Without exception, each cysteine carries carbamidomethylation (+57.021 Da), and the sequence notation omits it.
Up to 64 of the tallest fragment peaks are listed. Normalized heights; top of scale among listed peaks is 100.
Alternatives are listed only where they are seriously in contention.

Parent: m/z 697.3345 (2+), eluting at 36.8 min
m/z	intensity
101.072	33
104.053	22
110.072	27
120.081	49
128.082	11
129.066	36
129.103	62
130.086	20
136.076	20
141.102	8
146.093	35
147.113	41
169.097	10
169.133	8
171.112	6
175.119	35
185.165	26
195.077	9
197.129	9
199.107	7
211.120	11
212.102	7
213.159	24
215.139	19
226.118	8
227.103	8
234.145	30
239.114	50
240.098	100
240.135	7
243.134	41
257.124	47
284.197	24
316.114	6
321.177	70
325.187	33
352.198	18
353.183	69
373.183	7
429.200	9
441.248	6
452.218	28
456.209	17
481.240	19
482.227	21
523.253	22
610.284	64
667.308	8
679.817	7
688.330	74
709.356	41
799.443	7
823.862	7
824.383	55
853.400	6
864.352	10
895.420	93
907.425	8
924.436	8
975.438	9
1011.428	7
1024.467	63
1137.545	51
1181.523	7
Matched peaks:
  147.113 y1
  234.145 y2
  321.177 y3
  452.218 y4
  523.253 y5
  610.284 y6
  709.356 y7
  824.383 y8
  895.420 y9
  1024.467 y10
  1137.545 y11
  257.124 b2
  129.103 y1-H2O
  130.086 y1-NH3
  239.114 b2-H2O
  240.098 b2-NH3
  352.198 b3-H2O
  353.183 b3-NH3
  481.240 b4-H2O
  482.227 b4-NH3
  667.308 b6-H2O
  853.400 b8-H2O
  924.436 b9-H2O
  101.072 a1
  688.330 prec-H2O++
  215.139 internal-LE-CO
  243.134 internal-LE
  316.114 internal-EAD
  429.200 internal-LEAD
  104.053 imm M
Best candidate: QQLEADVSAMSSK, probability 0.99
Modifications: none
Formula: C56H96N16O23S
Precursor error: -0.8 ppm
Matched intensity: 70%
Bond coverage: 11 of 12
Protein's organism: Myxococcus xanthus
Neutral mass: 1392.654 Da
Order not shown by the fragments: none

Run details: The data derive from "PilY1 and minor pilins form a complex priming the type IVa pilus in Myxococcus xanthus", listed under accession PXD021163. The sample is from Myxococcus xanthus DK 1622. Sample details: strain: DK1622 derivative. Digestion enzyme: trypsin. The peptides were measured on Q Exactive.